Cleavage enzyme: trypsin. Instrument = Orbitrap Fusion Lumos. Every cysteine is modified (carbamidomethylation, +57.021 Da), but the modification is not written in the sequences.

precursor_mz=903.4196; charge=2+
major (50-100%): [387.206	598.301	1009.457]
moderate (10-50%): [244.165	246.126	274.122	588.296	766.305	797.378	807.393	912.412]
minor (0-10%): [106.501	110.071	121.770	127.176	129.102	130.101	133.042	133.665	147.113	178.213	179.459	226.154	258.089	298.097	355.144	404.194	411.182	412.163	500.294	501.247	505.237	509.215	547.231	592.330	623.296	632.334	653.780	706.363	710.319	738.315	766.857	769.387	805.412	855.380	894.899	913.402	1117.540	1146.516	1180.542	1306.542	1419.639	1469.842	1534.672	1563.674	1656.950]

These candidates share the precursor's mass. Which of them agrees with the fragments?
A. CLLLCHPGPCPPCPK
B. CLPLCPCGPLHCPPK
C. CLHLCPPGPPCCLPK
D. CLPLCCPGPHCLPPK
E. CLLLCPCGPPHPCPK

The answer is CLLLCHPGPCPPCPK, option A. The counts of b and y ions that match are 19 for A, 5 for B, 5 for C, 4 for D and 13 for E.

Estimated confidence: secure, 99%
Ion assignments:
| m/z | ion |
|---|---|
| 110.071 | H immonium |
| 129.102 | y1-H2O |
| 133.042 | a1 |
| 147.113 | y1 |
| 226.154 | y2-H2O |
| 244.165 | y2 |
| 246.126 | a2 |
| 258.089 | internal PC |
| 274.122 | b2 |
| 298.097 | internal CH |
| 355.144 | internal PCP |
| 387.206 | b3 |
| 404.194 | y3 |
| 411.182 | internal LCH |
| 412.163 | internal PGPC |
| 500.294 | b4 |
| 501.247 | y4 |
| 505.237 | y9++ |
| 509.215 | internal PGPCP |
| 598.301 | y5 |
| 653.780 | y11++ |
| 710.319 | y12++ |
| 766.857 | y13++ |
| 769.387 | a6 |
| 797.378 | b6 |
| 855.380 | y7 |
| 894.899 | prec-NH3++ |
| 912.412 | y8 |
| 1009.457 | y9 |
| 1146.516 | y10 |
| 1306.542 | y11 |
| 1419.639 | y12 |